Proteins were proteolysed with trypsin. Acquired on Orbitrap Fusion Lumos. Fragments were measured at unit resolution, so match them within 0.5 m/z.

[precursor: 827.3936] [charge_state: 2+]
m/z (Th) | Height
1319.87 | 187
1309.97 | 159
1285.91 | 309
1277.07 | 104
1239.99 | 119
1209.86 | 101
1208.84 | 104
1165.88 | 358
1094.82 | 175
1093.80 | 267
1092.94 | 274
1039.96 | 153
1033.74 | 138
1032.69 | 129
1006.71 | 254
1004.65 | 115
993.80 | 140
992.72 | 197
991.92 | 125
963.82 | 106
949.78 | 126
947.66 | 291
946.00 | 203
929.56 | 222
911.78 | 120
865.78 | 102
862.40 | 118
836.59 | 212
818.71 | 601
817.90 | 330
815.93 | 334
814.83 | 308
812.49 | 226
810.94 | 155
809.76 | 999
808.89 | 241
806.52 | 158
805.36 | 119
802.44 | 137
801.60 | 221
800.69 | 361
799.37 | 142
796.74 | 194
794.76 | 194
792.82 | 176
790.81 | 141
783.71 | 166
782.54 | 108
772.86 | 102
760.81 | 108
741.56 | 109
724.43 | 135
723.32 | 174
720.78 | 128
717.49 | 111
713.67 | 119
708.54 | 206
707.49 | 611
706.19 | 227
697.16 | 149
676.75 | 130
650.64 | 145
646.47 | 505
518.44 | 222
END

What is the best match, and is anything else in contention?
1. GWTTDSGLEGPAFTSK - 99%

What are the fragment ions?
| m/z | ion |
|---|---|
| 650.64 | y6 |
| 706.19 | y14²⁺ |
| 707.49 | y7 |
| 708.54 | y7 M+1 |
| 818.71 | precursor-H2O²⁺ |
| 836.59 | y8 |
| 929.56 | b9-H2O |
| 947.66 | b9 |
| 949.78 | y9 |
| 1004.65 | b10 |
| 1006.71 | y10 |
| 1208.84 | y12 |
| 1309.97 | y13 |
| 1319.87 | b13 |

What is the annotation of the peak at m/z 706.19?
The signal at m/z 706.19 is annotated y14²⁺: the last 14 residues (TTDSGLEGPAFTSK), charge 2+.

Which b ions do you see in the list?
b9, b10 and b13.